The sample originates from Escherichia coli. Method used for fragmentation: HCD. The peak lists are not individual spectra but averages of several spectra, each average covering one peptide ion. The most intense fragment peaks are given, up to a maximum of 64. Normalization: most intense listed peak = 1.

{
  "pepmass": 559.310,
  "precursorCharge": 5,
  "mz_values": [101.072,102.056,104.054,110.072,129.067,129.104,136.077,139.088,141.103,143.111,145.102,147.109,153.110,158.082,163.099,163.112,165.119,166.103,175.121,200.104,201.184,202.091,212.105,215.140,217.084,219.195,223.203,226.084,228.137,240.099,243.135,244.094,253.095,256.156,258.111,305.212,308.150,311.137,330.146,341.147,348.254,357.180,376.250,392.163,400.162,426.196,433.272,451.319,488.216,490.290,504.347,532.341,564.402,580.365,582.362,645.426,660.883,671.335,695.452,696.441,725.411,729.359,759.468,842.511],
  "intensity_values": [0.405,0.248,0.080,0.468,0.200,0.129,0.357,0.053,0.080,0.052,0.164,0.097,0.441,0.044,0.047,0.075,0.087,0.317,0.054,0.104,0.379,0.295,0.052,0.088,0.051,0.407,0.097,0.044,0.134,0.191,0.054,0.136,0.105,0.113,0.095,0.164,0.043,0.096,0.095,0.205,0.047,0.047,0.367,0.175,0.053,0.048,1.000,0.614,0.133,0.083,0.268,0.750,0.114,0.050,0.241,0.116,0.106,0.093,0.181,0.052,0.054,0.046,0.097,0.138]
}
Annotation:
y1 +K[iTRAQ8plex]	451.319
y2 +M	582.362
y3 +I	695.452
y4 +F	842.511
y5 2+ +H	490.290
y8 2+ +LID	660.883
y9 2+ +E	725.411
b1 +[iTRAQ8plex]-A	376.250
b2 +G	433.272
b3 +V	532.341
b4 +L	645.426
b5 +N	759.468
a1	348.254
a3	504.347
int. QA	200.104
int. EL-CO	215.140
int. NE-H2O	226.084
int. LN	228.137
int. EQ-H2O	240.099
int. EL	243.135
int. NE	244.094
int. DH	253.095
int. EQ	258.111
int. LNE	357.180
int. DHF	400.162
imm Q	101.072
imm E	102.056
imm M	104.054
imm H	110.072
whole tag	305.212
Assignment: [iTRAQ8plex]-AGVLNEQQAQELIDHFIMK[iTRAQ8plex], probability 99%
Modifications: an iTRAQ 8-plex tag on the N-terminus and an iTRAQ 8-plex tag on K19
Chemical formula: C110[13C]14H202N32[15N]2O36S
Calculated monoisotopic mass: 2791.5152 Da
Explained intensity: 58%
Protein match: PFL-like enzyme TdcE (tdcE, P42632)
Protein positions: 298-316
Order not shown by the fragments: E6-Q10, L12-D14